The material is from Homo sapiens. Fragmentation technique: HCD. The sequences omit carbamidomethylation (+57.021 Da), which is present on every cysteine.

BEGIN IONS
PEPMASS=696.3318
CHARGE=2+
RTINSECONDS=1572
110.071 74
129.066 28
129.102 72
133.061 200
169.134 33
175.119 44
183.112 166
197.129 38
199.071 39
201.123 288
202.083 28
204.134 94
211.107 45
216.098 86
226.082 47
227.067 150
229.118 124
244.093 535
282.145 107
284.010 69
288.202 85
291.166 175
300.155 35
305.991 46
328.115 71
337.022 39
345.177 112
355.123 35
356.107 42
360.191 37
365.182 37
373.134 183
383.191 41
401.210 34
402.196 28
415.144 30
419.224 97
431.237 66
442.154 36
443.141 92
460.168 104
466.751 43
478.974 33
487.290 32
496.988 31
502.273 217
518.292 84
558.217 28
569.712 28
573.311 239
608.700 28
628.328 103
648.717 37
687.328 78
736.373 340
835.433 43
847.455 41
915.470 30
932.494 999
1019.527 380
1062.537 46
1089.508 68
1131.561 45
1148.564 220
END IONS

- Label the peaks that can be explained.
  175.119 (y1); 431.237 (y3); 502.273 (y4); 573.311 (y5); 736.373 (y6); 835.433 (y7); 932.494 (y8); 466.751 (y8^2); 1019.527 (y9); 1148.564 (y10); 244.093 (b2); 373.134 (b3); 460.168 (b4); 915.470 (y8-17); 226.082 (b2-18); 227.067 (b2-17); 355.123 (b3-18); 356.107 (b3-17); 442.154 (b4-18); 443.141 (b4-17); 216.098 (a2); 687.328 (prec-18^2); 169.134 (int. PV-28); 197.129 (int. PV); 360.191 (int. PVY)

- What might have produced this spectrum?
  1. DQESPVYAAQQR 0.99

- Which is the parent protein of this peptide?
  Paired amphipathic helix protein Sin3a (SIN3A, Q96ST3), residues 7 to 18.